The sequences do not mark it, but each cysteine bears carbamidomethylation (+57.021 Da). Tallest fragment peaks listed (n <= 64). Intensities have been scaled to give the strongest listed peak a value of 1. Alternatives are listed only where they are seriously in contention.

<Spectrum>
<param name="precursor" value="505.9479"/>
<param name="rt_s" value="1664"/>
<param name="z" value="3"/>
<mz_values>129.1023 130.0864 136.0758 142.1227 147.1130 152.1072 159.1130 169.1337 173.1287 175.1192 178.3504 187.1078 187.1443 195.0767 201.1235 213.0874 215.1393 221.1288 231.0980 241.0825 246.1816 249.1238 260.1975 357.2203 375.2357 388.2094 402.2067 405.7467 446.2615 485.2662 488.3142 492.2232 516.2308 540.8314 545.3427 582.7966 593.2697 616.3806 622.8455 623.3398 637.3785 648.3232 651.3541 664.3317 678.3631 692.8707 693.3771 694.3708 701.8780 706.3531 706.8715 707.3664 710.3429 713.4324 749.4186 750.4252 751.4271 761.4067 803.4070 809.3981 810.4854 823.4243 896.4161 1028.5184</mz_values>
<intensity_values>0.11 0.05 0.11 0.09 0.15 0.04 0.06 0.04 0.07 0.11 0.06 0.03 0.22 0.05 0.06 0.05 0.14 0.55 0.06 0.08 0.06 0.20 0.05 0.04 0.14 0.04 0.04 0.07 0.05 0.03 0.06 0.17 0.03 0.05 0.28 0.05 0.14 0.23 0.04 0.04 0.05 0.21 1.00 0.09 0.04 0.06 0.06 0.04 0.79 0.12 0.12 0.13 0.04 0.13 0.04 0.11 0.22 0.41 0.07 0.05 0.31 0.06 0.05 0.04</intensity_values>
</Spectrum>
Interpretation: LTGYRDPPAGISIR, 0.99
Precursor mass error: +0.9 ppm; Intensity explained: 54%; Bond coverage: 10 of 13; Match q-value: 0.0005; Cleavage: one end was not made by the enzyme; Order taken from the database: Y4-D6, S12-I13
Ions assigned:
m/z 136.0758: Imm-Y
m/z 173.1287: IS-CO internal
m/z 175.1192: y1
m/z 187.1443: a2
m/z 201.1235: IS internal
m/z 213.0874: DP internal
m/z 215.1393: b2
m/z 357.2203: y7^2
m/z 375.2357: y3
m/z 402.2067: b7^2
m/z 405.7467: y8^2
m/z 492.2232: GYRD internal
m/z 545.3427: y5
m/z 616.3806: y6
m/z 622.8455: y11^2
m/z 651.3541: y12^2
m/z 678.3631: a6
m/z 692.8707: y13-H2O^2
m/z 693.3771: y13-H2O^2 13C
m/z 701.8780: y13^2
m/z 706.3531: b6
m/z 713.4324: y7
m/z 803.4070: b7
m/z 810.4854: y8
m/z 1028.5184: b10

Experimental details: Material from Arabidopsis thaliana was analysed. Recorded for this sample: material: whole seedlings; time: 11 days old. Protein cleavage by trypsin. The mass spectrometer used was Orbitrap Fusion Lumos, with HCD as the fragmentation method.